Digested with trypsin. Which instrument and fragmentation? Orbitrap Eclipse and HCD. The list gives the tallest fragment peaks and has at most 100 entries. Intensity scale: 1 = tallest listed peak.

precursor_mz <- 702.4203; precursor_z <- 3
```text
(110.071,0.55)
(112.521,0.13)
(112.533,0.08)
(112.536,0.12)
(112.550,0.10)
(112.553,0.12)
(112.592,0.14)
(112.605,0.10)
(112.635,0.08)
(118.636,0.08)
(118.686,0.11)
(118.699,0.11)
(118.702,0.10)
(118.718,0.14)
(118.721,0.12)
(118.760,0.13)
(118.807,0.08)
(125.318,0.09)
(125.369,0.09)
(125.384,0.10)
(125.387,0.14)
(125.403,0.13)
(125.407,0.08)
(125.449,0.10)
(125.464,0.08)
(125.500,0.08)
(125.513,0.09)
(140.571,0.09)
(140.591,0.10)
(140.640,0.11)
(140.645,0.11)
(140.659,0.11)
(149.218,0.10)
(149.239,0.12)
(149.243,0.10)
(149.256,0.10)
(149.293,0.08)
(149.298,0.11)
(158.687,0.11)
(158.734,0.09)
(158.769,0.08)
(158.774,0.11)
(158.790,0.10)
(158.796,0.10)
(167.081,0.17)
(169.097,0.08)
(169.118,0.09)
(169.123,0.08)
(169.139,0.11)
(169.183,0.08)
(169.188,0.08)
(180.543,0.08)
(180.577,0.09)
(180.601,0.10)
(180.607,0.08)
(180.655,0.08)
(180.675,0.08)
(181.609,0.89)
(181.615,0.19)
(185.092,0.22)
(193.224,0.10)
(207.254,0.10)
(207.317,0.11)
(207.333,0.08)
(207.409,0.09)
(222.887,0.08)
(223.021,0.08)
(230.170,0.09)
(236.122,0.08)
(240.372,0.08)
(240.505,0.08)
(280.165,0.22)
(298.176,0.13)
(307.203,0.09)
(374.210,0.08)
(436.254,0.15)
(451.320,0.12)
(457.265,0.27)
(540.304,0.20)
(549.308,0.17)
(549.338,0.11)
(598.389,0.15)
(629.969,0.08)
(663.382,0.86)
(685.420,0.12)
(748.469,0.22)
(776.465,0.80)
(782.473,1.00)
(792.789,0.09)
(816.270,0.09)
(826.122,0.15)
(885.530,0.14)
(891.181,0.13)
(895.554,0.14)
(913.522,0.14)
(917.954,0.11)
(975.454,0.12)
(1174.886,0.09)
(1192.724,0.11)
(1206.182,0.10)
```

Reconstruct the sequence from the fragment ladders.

The precursor ion at m/z 702.4203 carries charge 3+, so its neutral mass is 2104.239 Da.

y ladder, starting at 19.018 for water plus a proton, read from the C-terminus:
y1 451.320: +432.302 = K(+304.21)
y2 598.389: +147.069 = F
y3 685.420: +87.031 = S
y4 782.473: +97.053 = P
y5 895.554: +113.081 = L/I
y ion 1192.724: +297.170 = a gap, not read here
Delta mass, final y ion to intact peptide (MH+): 912.52 = a gap, not read here

b-ion series, N-terminus onward, starting at 1.007 (a proton):
b1 436.254: +435.247 = M with the terminal +304.21
b2 549.338: +113.084 = L/I
b3 663.382: +114.044 = N
b4 776.465: +113.083 = L/I
b5 913.522: +137.057 = H

Putting the steps together: [TMTpro]-MLNLH<297.170>LPSFK[TMTpro]. This is not a full sequence. Leu and Ile weigh the same, so both are written L.

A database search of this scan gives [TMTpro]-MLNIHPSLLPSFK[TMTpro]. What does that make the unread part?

PSL weighs 297.169, for the gap of 297.170.
Its calculated mass is 2104.236 Da, and the precursor gives 2104.239.

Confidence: near certain
Matched peaks:
110.071	immonium H
280.165	int(PSL-H2O)
298.176	int(PSL)
436.254	b1+
451.320	y1+
457.265	b5++
540.304	b7-H2O++
549.308	b7++
549.338	b2+
598.389	y2+
663.382	b3+
685.420	y3+
748.469	a4+
776.465	b4+
782.473	y4+
885.530	a5+
895.554	y5+
913.522	b5+
1192.724	y8+